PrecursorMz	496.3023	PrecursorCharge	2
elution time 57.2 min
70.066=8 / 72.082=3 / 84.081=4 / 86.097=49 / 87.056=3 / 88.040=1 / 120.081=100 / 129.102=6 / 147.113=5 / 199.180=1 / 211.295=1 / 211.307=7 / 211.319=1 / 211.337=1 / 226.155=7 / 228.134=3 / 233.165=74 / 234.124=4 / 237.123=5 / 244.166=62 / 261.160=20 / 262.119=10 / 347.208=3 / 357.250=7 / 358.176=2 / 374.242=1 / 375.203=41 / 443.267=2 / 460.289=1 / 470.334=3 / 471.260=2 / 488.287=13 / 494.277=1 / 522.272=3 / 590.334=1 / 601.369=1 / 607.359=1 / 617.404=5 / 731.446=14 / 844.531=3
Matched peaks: 147.113 is y1 +K; 244.166 is y2 +P; 357.250 is y3 +I; 470.334 is y4 +L; 617.404 is y5 +F; 731.446 is y6 +N; 844.531 is y7 +L; 261.160 is b2 +FL; 375.203 is b3 +N; 522.272 is b4 +F; 129.102 is y1-H2O; 226.155 is y2-H2O; 358.176 is b3-NH3; 233.165 is a2; 347.208 is a3; 494.277 is a4; 228.134 is int(LN); 234.124 is int(NF-CO); 262.119 is int(NF); 374.242 is int(FLI); 488.287 is int(LNFL); 70.066 is Imm-P; 84.081 is Imm-K-NH3; 86.097 is Imm-L/I; 87.056 is Imm-N; 120.081 is Imm-F
Top hit: FLNFLIPK, confident
Mods: none
Theoretical neutral mass: 990.5902 Da
Mass error: -0.2 ppm
Matched intensity: 94%
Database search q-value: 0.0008
Protein match: Type I site-specific deoxyribonuclease chain R (sll8049, Q6ZE43)
Taxon: Synechocystis sp.
Cleavage: one end was not made by the enzyme

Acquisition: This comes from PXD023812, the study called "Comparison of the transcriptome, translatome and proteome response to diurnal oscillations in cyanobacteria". The sample was obtained from Synechocystis sp. PCC 6803 substr. GT-I. Sample conditions: strain: PCC 6803 substrain GT-I; material: cells; medium: BG-11; setting: turbidostat photobioreactor, artificial day-night light regime, 7% CO2. The protein sample was treated with trypsin for digestion. Run on Q Exactive HF, fragmented with HCD.